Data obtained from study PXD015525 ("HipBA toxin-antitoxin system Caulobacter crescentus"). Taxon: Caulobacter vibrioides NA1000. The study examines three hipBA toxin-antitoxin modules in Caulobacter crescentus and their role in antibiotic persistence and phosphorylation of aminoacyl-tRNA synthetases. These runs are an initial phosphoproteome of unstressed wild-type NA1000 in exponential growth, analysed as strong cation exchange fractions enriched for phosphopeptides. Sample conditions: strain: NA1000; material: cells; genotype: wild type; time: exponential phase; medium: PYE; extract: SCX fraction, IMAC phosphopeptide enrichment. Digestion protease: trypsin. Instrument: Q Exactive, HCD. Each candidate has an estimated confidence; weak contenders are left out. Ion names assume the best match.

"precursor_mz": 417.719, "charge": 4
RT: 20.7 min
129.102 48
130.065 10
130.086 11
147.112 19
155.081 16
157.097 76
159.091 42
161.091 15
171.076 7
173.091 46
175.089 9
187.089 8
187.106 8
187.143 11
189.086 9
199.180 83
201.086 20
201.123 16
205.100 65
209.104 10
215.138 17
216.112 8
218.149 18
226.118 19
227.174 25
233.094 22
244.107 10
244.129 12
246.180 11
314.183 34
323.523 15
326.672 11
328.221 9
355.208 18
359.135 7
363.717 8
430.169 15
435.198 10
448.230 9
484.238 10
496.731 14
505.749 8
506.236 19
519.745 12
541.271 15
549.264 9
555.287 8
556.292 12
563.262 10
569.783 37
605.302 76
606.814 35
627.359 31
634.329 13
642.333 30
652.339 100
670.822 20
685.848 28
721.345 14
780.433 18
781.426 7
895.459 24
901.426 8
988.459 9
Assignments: 147.112 (y1 +K), 218.149 (y2 +A), 355.208 (y3 +H), 555.287 (y5 +AE), 652.339 (y6 +P), 326.672 (y6++), 780.433 (y7 +K), 895.459 (y8 +D), 448.230 (y8++), 541.271 (y9++ +W), 569.783 (y10++ +G), 605.302 (y11++ +A), 670.822 (y12++ +M), 721.345 (y13++ +T), 227.174 (b2 +LL), 328.221 (b3 +T), 484.238 (b13+++), 129.102 (y1-H2O), 130.086 (y1-NH3), 201.123 (y2-NH3), 634.329 (y6-H2O), 199.180 (a2), 173.091 (int(AE-CO)), 187.143 (int(LT-CO)), 201.086 (int(AE)), 205.100 (int(TM-CO)), 209.104 (int(HA)), 215.138 (int(LT)), 216.112 (int(GW-CO)), 233.094 (int(TM)), 244.107 (int(GW)), 244.129 (int(DK)), 359.135 (int(GWD)), 430.169 (int(AGWD)), 435.198 (int(PAEH)), 506.236 (int(PAEHA)), 159.091 (imm. W)
Ranking:
#1 LLTMAGWDKPAEHAK, 99%
Chemical formula: C75H118N20O21S; Calculated monoisotopic mass: 1666.8501 Da; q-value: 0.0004; Protein's organism: Caulobacter vibrioides; Stretches of unproven order: A11-E12